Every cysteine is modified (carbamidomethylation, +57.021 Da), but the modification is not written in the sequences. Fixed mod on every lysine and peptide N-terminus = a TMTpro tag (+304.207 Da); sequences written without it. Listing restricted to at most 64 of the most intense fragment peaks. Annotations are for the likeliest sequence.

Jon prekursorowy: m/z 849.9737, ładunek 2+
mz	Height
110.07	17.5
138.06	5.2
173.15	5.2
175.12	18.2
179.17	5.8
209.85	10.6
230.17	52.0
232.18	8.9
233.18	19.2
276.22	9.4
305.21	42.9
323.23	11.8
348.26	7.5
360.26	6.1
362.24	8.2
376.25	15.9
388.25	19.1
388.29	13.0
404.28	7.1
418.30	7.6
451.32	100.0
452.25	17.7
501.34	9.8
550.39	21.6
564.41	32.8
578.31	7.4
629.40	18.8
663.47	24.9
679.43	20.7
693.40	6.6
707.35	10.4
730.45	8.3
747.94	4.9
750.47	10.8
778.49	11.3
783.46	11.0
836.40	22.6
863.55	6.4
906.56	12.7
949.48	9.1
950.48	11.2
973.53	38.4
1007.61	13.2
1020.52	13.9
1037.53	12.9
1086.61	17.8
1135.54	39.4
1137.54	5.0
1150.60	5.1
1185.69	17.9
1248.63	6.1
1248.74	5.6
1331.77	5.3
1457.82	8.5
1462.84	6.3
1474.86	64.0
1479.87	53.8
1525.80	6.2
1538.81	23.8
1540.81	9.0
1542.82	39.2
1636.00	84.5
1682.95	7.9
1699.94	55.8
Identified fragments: y1 = 451.32, y2 = 564.41, y3 = 679.43, y4 = 750.47, y5 = 863.55, b1 = 362.24, b3 = 578.31, b4 = 707.35, b5 = 836.40, b6 = 949.48, b7 = 1020.52, b8 = 1135.54, b9 = 1248.63, intact tag = 305.21
Likeliest peptide: GSEEELADIK, probability 0.99
Molecular formula: C61[13C]14H125N13[15N]4O26
Explained intensity: 27%
Bonds covered: 8 of 9
From protein: DnaJ homolog subfamily C member 9 (DNAJC9, Q8WXX5)
Residues: 122-131
Species: Homo sapiens
Stretches of unproven order: S2-E3

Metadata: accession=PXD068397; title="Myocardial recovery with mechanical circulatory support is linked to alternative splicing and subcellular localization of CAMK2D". Species sampled: Homo sapiens. The sample was digested using trypsin. Instrument: Q Exactive HF-X. Peaks come from MaxQuant's processed lists, in which most multiply charged fragments are given as 1+.